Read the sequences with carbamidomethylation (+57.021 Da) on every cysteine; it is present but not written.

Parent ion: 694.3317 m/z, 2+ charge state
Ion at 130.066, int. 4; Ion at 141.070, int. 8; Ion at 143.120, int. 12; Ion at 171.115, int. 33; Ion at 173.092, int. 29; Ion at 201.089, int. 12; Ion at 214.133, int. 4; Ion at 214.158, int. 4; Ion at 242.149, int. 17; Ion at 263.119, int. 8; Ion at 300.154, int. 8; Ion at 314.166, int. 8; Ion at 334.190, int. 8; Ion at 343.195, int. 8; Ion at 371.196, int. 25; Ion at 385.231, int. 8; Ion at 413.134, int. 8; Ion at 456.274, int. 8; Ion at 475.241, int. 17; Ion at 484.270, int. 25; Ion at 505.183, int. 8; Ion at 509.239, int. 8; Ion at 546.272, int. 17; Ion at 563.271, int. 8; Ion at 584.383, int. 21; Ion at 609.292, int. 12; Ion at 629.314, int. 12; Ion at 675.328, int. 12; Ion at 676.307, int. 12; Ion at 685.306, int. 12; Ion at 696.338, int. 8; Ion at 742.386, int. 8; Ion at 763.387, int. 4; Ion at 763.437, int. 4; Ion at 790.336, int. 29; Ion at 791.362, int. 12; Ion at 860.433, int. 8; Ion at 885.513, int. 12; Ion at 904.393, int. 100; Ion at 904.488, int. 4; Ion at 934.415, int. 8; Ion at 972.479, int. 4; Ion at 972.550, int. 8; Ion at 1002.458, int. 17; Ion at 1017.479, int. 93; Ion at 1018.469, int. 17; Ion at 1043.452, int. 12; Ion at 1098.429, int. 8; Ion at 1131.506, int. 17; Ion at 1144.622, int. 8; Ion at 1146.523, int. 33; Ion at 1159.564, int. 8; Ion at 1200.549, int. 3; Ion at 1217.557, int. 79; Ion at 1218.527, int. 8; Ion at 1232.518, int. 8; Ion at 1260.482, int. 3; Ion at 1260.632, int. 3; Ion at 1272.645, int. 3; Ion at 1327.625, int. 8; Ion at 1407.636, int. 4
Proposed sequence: AVAELNDEANWR
Confidence: 0.99
Also possible: nothing close
Modifications: none
Molecular formula: C59H90N18O21
Error: -2.8 ppm
Taxon: Actinidia chinensis
Observed mass: 1386.649 Da
Marked peaks: y3 at 475.241 | y4 at 546.272 | y5 at 675.328 | y6 at 790.336 | y7 at 904.393 | y8 at 1017.479 | y8++ at 509.239 | y9 at 1146.523 | y10 at 1217.557 | y10++ at 609.292 | b2 at 171.115 | b3 at 242.149 | b4 at 371.196 | b5 at 484.270 | y10-NH3 at 1200.549 | a2 at 143.120 | a3 at 214.158 | a4 at 343.195 | AE-CO internal at 173.092 | AE internal at 201.089 | VAE internal at 300.154

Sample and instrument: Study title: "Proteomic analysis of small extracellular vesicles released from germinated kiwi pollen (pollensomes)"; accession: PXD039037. Biological source: Actinidia chinensis. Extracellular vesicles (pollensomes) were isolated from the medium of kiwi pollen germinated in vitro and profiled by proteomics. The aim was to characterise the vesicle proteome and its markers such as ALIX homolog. Recorded for this sample: material: extracellular vesicles from pollen; treatment: germinated pollen; medium: germination medium (10% sucrose, boric acid, calcium nitrate). The proteins were cleaved with trypsin. Analysis was carried out on TripleTOF 6600.